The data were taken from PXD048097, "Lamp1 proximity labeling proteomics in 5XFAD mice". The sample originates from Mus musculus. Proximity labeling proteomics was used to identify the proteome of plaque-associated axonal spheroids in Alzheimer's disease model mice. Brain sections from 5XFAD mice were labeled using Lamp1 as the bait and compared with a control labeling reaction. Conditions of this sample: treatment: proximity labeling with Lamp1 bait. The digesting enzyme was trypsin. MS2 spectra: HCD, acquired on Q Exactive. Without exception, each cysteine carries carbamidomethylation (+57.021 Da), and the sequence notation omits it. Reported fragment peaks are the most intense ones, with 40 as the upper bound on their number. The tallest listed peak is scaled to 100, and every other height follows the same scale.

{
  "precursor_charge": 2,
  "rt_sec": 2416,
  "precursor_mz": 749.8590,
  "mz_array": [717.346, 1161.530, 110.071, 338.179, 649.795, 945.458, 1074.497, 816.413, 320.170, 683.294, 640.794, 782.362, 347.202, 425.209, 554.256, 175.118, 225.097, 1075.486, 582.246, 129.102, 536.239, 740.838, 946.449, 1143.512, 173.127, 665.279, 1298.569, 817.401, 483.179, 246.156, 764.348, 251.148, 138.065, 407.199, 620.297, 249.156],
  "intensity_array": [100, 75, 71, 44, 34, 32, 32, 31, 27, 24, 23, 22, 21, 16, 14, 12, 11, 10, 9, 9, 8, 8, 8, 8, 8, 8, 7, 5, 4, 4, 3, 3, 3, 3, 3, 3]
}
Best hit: SLHSEEVPASDTAR (firm)
Modified residues: none
Elemental formula: C61H99N19O25
Monoisotopic mass: 1497.7059 Da
Bond coverage: 10 of 13
Observed mass: 1497.703 Da
Fragment ions: 175.118 (y1+), 246.156 (y2+), 347.202 (y3+), 620.297 (y6+), 717.346 (y7+), 816.413 (y8+), 945.458 (y9+), 1074.497 (y10+), 1161.530 (y11+), 649.795 (y12++), 338.179 (b3+), 425.209 (b4+), 554.256 (b5+), 683.294 (b6+), 782.362 (b7+), 1143.512 (y11-H2O+), 640.794 (y12-H2O++), 320.170 (b3-H2O+), 407.199 (b4-H2O+), 536.239 (b5-H2O+), 665.279 (b6-H2O+), 764.348 (b7-H2O+), 173.127 (a2+), 225.097 (HS internal), 251.148 (LH internal), 483.179 (HSEE internal), 110.071 (imm(H))